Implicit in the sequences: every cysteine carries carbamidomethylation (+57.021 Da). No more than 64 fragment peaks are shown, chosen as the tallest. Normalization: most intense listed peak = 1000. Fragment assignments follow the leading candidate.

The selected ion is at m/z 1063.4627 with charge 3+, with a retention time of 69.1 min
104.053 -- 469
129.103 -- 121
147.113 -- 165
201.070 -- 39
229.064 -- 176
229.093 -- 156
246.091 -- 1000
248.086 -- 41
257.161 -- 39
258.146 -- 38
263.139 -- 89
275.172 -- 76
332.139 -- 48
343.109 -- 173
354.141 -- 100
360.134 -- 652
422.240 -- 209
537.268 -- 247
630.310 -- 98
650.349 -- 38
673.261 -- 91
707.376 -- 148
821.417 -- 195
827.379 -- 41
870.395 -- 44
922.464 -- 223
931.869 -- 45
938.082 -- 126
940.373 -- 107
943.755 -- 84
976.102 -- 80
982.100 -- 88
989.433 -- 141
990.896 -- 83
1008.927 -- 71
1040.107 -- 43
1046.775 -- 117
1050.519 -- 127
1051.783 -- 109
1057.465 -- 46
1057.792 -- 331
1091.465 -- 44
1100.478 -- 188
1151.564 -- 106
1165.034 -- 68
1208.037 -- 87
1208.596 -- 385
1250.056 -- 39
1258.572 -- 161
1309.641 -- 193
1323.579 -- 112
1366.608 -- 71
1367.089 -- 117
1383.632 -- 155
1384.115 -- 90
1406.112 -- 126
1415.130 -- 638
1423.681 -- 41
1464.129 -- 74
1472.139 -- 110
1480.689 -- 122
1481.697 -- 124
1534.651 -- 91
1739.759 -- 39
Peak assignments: 147.113 y1 +K | 275.172 y2 +Q | 422.240 y3 +F | 537.268 y4 +D | 650.349 y5 +L | 707.376 y6 +G | 821.417 y7 +N | 922.464 y8 +T | 1050.519 y9 +Q | 1151.564 y10 +T | 1208.596 y11 +G | 1309.641 y12 +T | 1423.681 y13 +N | 1480.689 y14 +G | 1739.759 y17 +SGD | 870.395 y17^2 | 1100.478 y21^2 | 1208.037 y23^2 +SK | 1258.572 y24^2 +T | 1366.608 y26^2 +SE | 1415.130 y27^2 +P | 943.755 y27^3 | 1472.139 y28^2 +N | 246.091 b2 +MN | 360.134 b3 +N | 673.261 b6 +PSE | 989.433 b9 +TSK | 940.373 b18^2 | 990.896 b19^2 +T | 129.103 y1-H2O | 257.161 y2-H2O | 258.146 y2-NH3 | 1091.465 y21-H2O^2 | 1250.056 y24-NH3^2 | 1406.112 y27-H2O^2 | 229.064 b2-NH3 | 343.109 b3-NH3 | 931.869 b18-NH3^2 | 332.139 a3 | 1057.465 parent-H2O^3 | 1057.792 parent-NH3^3 | 229.093 int NN | 630.310 int PSETSK | 104.053 immonium M | 1481.697 y14 M+1
Ranked matches:
  MNNPSETSKPSM[Oxidation]ESGDGNTGTQTNGLDFQK 0.99
Calculated mass: 3187.3670 Da
Precursor error: -0.2 ppm
Bonds covered: 21 of 29
Source protein: POU domain, class 2, transcription factor 1 (POU2F1, P14859)
Species: Homo sapiens
Observed mass: 3187.366 Da
Residues whose order the peaks leave open: M1-N2, S5-E6, S8-K9, P10-E13, S14-D16

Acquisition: Material from Homo sapiens was analysed. Recorded for this sample: material: cells; strain: 143B.TK- and its rho0 derivative (mixed); method: SILAC labelling, Q Exactive; silac mix: rho0 cells versus parental 143B.TK- cells. The proteins were cleaved with trypsin. The technique used to fragment the peptides was HCD.